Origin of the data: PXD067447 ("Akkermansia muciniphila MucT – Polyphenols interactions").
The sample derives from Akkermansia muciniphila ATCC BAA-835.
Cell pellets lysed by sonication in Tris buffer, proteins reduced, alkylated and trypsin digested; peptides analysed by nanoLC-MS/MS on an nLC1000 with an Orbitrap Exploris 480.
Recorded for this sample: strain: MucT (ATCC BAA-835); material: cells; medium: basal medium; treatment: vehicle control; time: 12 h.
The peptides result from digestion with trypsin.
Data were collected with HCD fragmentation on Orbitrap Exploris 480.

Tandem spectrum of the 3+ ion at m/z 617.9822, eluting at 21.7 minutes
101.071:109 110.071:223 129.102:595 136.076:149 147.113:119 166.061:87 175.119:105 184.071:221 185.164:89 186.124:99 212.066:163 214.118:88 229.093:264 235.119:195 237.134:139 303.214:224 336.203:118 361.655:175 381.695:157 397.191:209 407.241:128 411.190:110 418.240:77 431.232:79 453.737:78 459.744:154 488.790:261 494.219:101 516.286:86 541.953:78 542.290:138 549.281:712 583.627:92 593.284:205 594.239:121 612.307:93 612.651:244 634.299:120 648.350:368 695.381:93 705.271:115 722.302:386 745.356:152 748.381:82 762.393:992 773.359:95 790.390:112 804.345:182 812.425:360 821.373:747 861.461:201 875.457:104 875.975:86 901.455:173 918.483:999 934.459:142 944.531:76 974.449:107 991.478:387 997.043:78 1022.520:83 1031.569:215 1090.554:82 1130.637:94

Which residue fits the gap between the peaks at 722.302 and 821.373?
gap=99.071; residue=valine (V); residue mass=99.068

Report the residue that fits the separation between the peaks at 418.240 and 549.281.
Taking the difference yields 131.041, in agreement with methionine (M), residue mass 131.040.

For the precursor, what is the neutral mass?
1850.925 Da, found by subtracting 1.00728 from the m/z and multiplying the difference by 3.

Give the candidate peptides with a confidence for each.
NNPHMQVIGVNVMDRK
Chance of being right: 0.99

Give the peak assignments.
y8 918.483
y6 762.393
b7 821.373
y4 549.281
y1-H2O 129.102
b9 991.478
b6 722.302
y5 648.350
y14 2+ 812.425
b2 229.093
y2 303.214
imm(H) 110.071
y9 1031.569
int(PHMQV) 593.284
y7 861.461
int(PH) 235.119
b7-NH3 804.345
b6 2+ 361.655
y8-NH3 901.455
b2-NH3 212.066
y6 2+ 381.695
y8 2+ 459.744
b8 934.459
y14 3+ isotope 542.290
b5 594.239
y1 147.113
b6-NH3 705.271
b7 2+ 411.190
imm(Q) 101.071
b9-NH3 974.449
int(PHMQ) 494.219
int(VN-CO) 186.124
y10 1130.637
prec-NH3 3+ 612.307
int(VN) 214.118
y9 2+ 516.286
b10 1090.554
y7 2+ 431.232
y14 3+ 541.953
y3 418.240